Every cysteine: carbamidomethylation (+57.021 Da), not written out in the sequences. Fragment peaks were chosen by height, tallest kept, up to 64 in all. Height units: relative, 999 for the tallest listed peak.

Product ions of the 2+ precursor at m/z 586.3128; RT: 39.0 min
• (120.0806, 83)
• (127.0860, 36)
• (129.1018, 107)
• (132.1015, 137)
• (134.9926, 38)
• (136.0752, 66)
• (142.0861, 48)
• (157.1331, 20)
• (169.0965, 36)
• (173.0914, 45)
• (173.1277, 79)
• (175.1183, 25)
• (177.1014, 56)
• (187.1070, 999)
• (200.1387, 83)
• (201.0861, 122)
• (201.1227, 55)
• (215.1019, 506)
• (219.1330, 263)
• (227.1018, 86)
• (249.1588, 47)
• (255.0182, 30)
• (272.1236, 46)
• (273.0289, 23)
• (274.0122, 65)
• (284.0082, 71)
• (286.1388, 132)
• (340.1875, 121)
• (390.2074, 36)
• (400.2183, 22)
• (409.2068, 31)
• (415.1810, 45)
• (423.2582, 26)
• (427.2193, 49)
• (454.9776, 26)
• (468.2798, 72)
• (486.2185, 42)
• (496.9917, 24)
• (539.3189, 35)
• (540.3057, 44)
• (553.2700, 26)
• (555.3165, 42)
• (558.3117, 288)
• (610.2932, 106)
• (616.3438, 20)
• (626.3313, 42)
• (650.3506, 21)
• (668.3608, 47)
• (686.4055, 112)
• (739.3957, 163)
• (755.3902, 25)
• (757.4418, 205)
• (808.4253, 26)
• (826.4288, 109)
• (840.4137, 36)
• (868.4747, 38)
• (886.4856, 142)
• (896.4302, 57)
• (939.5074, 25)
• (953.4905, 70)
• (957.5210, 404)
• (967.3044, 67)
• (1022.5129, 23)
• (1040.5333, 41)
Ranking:
1. DVAEAKPELSL | near certain, 99%
Molecular formula: C51H86N12O19
Theoretical neutral mass: 1170.6132 Da
Precursor mass error: -1.9 ppm
Intensity explained: 70%
Bond coverage: 8 of 10
Protein match: Isoamyl acetate-hydrolyzing esterase 1 homolog (IAH1, Q2TAA2)
Protein positions: 232-242
Organism: Homo sapiens
Order not shown by the fragments: D1-V2, P7-E8
Labelled peaks: 132.1015 (y1), 173.0914 (AE-CO internal), 187.1070 (a2), 200.1387 (AK internal), 201.0861 (AE internal), 201.1227 (y2-H2O), 215.1019 (b2), 219.1330 (y2), 227.1018 (PE internal), 272.1236 (AEA internal), 286.1388 (b3), 340.1875 (PEL internal), 400.2183 (AEAK internal), 415.1810 (b4), 427.2193 (PELS internal), 468.2798 (KPEL internal), 486.2185 (b5), 540.3057 (y5-H2O), 558.3117 (y5), 686.4055 (y6), 757.4418 (y7), 840.4137 (b8), 868.4747 (y8-H2O), 886.4856 (y8), 939.5074 (y9-H2O), 953.4905 (b9), 957.5210 (y9), 1022.5129 (b10-H2O)

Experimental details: In terms of species, the sample is from Homo sapiens. The technique used to fragment the peptides was HCD.